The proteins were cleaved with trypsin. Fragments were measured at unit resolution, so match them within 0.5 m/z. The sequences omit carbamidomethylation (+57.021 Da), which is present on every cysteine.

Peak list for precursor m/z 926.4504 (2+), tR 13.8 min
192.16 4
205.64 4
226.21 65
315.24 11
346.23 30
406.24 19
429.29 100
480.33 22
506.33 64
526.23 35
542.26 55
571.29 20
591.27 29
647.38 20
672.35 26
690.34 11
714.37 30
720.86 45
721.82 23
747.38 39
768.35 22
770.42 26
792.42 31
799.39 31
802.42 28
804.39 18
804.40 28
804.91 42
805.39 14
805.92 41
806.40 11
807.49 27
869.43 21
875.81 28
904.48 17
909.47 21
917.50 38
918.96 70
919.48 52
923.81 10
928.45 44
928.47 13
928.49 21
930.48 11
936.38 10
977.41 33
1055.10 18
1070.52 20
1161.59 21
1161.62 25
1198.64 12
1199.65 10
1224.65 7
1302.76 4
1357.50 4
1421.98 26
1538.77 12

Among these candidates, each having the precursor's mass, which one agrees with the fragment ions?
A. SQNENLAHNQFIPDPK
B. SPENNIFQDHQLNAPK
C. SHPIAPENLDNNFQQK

SPENNIFQDHQLNAPK (B).

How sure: secure, 98%
Marked peaks: {"429.29": "y4", "226.21": "y2-H2O", "542.26": "b5", "804.91": "b14++", "917.50": "parent-H2O++", "526.23": "y9++", "802.42": "b7", "807.49": "y7", "904.48": "y8-H2O", "1538.77": "y13", "930.48": "b8", "315.24": "y3"}